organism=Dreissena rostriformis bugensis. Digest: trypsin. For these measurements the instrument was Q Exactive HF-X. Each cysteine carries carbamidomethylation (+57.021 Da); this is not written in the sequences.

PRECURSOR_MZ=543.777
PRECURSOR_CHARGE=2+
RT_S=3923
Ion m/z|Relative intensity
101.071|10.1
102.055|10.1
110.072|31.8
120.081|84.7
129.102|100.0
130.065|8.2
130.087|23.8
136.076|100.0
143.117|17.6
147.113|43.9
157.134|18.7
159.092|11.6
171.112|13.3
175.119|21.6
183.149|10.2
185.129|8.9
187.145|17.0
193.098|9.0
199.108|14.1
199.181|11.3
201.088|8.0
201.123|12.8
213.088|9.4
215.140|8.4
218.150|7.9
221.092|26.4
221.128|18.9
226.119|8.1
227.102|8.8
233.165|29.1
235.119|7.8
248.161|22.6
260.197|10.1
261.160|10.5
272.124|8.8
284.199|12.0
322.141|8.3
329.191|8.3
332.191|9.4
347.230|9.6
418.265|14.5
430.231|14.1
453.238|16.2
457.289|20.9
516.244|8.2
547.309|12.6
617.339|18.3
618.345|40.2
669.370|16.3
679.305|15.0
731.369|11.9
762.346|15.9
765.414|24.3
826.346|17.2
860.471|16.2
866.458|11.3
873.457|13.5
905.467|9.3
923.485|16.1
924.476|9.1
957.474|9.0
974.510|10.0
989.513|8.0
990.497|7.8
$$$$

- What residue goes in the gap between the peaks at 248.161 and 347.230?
  Observed 99.069, residue mass 99.068, matched to valine (V).

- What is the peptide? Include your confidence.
  YGTFAEAVTK
How sure: 99%
Alternative assignments: -

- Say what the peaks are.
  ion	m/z
immonium E	102.055
immonium F	120.081
y1-H2O	129.102
y1-NH3	130.087
immonium Y	136.076
int. AV-CO	143.117
y1	147.113
int. AV	171.112
a2	193.098
int. AE	201.088
int. VT	201.123
b2	221.092
y2	248.161
int. AEA	272.124
b3	322.141
y3	347.230
y4	418.265
y9-H2O++	453.238
y5	547.309
y6	618.345
y7	765.414
y8	866.458
y9-H2O	905.467
y9	923.485